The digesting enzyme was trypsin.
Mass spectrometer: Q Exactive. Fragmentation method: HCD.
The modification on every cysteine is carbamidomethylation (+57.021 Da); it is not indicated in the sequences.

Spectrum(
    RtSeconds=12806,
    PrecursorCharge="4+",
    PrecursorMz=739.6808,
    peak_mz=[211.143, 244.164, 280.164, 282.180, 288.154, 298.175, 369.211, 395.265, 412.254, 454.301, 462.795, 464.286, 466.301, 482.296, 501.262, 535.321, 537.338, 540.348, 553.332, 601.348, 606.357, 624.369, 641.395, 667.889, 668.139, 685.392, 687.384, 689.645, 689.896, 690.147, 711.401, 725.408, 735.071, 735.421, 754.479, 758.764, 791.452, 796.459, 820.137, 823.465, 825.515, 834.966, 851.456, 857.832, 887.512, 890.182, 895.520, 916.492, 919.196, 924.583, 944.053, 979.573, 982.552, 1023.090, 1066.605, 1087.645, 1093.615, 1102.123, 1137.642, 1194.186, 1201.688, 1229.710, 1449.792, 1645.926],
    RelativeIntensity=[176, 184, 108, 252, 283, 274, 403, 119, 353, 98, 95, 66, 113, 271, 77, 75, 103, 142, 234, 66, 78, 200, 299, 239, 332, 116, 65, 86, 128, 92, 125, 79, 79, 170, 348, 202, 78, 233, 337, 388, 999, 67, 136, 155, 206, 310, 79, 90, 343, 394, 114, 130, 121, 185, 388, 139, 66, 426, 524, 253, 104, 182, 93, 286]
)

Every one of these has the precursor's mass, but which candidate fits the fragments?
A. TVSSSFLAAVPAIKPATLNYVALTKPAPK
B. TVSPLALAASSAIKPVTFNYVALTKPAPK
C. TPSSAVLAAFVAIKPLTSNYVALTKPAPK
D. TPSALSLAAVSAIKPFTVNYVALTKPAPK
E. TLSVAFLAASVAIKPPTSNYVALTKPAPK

Answer: B, TVSPLALAASSAIKPVTFNYVALTKPAPK. b and y ions matched to peaks: 15 for A, 32 for B, 11 for C, 17 for D and 11 for E.

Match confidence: near certain
Peak labels:
- 211.143: PL internal
- 244.164: y2
- 282.180: PLA internal
- 288.154: b3
- 298.175: y3-NH3
- 369.211: SPLA internal
- 395.265: PLAL internal
- 412.254: y4
- 462.795: y9(2+)
- 466.301: PLALA internal
- 535.321: y10-H2O(2+)
- 537.338: PLALAA internal
- 540.348: y5
- 601.348: y11(2+)
- 624.369: y6-NH3
- 641.395: y6
- 667.889: y26(4+)
- 668.139: y26(4+) isotope
- 689.645: y27(4+)
- 689.896: y27(4+) isotope
- 690.147: y27(4+) 2nd isotope
- 711.401: y20(3+)
- 725.408: y13(2+)
- 735.421: prec-NH3(4+)
- 754.479: y7
- 758.764: y22(3+)
- 796.459: y23(3+)
- 820.137: y24(3+)
- 823.465: y15(2+)
- 825.515: y8
- 857.832: y25(3+)
- 887.512: y16(2+)
- 890.182: y26(3+)
- 919.196: y27(3+)
- 924.583: y9
- 944.053: y17(2+)
- 979.573: y18(2+)
- 1023.090: y19(2+)
- 1066.605: y20(2+)
- 1087.645: y10
- 1093.615: y21-NH3(2+)
- 1102.123: y21(2+)
- 1137.642: y22(2+)
- 1194.186: y23(2+)
- 1201.688: y11
- 1229.710: y24(2+)
- 1449.792: y13
- 1645.926: y15